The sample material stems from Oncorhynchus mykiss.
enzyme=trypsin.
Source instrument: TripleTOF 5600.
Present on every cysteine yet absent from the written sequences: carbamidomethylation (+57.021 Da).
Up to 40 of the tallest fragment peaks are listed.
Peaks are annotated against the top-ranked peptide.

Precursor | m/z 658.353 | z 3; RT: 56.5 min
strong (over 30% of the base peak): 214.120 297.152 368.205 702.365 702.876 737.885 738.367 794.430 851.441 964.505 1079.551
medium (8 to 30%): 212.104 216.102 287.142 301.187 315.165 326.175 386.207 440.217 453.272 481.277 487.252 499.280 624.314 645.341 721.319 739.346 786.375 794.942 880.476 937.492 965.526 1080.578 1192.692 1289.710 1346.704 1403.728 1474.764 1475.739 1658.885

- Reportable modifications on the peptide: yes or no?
  No modifications to list.

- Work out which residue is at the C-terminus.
  K (lysine).

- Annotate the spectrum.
  301.187: y3
487.252: y5
624.314: y6
738.367: y7
851.441: y8
964.505: y9
1079.551: y10
1289.710: y12
645.341: y12(2+)
1346.704: y13
1403.728: y14
702.365: y14(2+)
1474.764: y15
737.885: y15(2+)
794.430: y16(2+)
1658.885: y17
880.476: y18(2+)
937.492: y19(2+)
214.120: b2
315.165: b3
386.207: b4
499.280: b5
721.319: y7-NH3
297.152: b3-H2O
481.277: b5-H2O
212.104: internal-GGP

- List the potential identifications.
  1. VNTAIAGGPIDLINHGEGPK (very strong, 99%)

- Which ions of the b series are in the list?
  b2, b3, b4 and b5.

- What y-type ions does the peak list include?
  y3, y5, y6, y7, y8, y9, y10, y12, y13, y14, y15, y16, y17, y18 and y19.